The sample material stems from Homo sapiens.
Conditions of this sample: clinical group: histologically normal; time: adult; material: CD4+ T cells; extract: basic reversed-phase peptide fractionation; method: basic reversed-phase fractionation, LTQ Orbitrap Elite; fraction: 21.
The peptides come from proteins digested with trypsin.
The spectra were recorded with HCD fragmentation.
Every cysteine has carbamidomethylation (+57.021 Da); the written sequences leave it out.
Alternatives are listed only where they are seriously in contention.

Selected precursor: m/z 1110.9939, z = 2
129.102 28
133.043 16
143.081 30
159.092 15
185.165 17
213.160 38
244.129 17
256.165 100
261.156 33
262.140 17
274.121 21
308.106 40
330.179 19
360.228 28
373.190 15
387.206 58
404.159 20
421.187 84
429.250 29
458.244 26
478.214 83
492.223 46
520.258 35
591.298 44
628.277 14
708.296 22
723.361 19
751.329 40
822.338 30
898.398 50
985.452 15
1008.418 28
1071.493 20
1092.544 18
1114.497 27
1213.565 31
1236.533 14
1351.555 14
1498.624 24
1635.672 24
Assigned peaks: 261.156 y2; 421.187 y3; 492.223 y4; 708.296 y6; 822.338 y7; 1008.418 y8; 1236.533 y10; 1351.555 y11; 1498.624 y12; 1635.672 y13; 143.081 b1; 256.165 b2; 387.206 b3; 458.244 b4; 723.361 b6; 985.452 b8; 1114.497 b9; 1213.565 b10; 129.102 y1-H2O; 244.129 y2-NH3; 404.159 y3-NH3; 133.043 imm. C(cam); 159.092 imm. W
Best hit: [+43.0058]-VLMAQHFDEVWNSEACNK (99%)
Molecular formula: C95H141N27O31S2 | Precursor mass error: +0.2 ppm | Backbone bonds with an ion: 15 of 17 | Taxon: Homo sapiens | Residues whose order the peaks leave open: S13-E14, N17-K18